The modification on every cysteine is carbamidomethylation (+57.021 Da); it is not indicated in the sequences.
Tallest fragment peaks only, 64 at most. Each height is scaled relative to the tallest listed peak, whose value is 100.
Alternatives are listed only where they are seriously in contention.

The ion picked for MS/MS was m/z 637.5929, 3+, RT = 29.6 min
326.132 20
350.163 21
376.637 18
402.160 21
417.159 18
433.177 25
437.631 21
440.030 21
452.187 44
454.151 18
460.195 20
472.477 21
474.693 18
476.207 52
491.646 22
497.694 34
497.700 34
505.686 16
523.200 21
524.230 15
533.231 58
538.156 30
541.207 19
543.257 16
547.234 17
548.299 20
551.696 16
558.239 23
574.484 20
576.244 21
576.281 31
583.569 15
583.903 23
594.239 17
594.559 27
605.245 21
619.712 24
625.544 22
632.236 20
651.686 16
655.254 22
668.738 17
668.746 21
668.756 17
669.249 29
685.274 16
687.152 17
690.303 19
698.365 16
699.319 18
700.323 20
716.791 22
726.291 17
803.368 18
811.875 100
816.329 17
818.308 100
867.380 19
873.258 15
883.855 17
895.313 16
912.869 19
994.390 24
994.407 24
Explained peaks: 476.207 y4+, 818.308 y6+, 883.855 y13++, 558.239 b5+, 433.177 b7++, 994.390 b8+, 497.700 b8++, 547.234 b9++, 668.746 b10++, 402.160 y3-NH3+, 716.791 y11-H2O++, 669.249 b10++ isotope
Best hit: SGCRPFCEVY(+79.97)VGDER 99%
Modified residues: phosphorylation on Y10 | Elemental formula: C76H116N23O29PS2 | Share of listed intensity explained: 25% | Backbone bonds with an ion: 7 of 14 | Measured neutral mass: 1909.757 Da | Order taken from the database: S1-G2, C3-P5, F6-C7, G12-R15

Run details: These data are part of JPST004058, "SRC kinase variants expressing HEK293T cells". Derived from Homo sapiens. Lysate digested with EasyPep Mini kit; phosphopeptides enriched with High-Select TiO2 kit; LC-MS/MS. Experimental condition: strain: HEK293T; material: cell lysate; extract: TiO2 phosphopeptide enrichment. The digestion used trypsin.